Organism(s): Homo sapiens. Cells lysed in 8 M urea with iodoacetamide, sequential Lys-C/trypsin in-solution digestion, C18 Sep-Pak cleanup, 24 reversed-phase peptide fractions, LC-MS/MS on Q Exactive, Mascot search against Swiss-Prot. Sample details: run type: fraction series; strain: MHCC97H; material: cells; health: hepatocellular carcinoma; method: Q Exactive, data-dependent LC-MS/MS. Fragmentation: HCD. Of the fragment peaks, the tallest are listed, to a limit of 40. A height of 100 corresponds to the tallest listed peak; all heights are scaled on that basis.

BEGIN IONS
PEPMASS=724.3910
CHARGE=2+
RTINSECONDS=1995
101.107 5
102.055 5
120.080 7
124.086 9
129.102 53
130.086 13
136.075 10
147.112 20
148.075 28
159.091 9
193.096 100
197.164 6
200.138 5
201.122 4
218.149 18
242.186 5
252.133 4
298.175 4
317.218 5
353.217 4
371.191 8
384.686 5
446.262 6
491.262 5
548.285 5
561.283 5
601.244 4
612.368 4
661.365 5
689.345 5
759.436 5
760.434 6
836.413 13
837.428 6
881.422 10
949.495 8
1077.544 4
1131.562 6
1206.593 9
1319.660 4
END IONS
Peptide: KLEQLFQDEVAK
P(correct): 99%
PTMs: none; Chemical formula: C65H106N16O21; Calculated monoisotopic mass: 1446.7718 Da; Precursor mass error: -3.0 ppm; Intensity explained: 50%; Backbone bonds with an ion: 10 of 11; Protein match: Plectin (PLEC, Q15149); Taxon: Homo sapiens; Neutral mass: 1446.767 Da; Order not fixed by the main ion series: K1-L2
Peak labels: y1-H2O = 129.102, y1 = 147.112, y2 = 218.149, y1-NH3 = 130.086, y7 = 836.413, y10 = 1206.593, y8 = 949.495, LEQ internal = 371.191, Imm-F = 120.080, b9 = 1131.562, y4 = 446.262, a1 = 101.107, y2-H2O = 200.138, y3 = 317.218, Imm-E = 102.055, b6 = 759.436, y5 = 561.283, y6 = 689.345, b2 = 242.186, y2-NH3 = 201.122, b3-H2O = 353.217, b5 = 612.368, y9 = 1077.544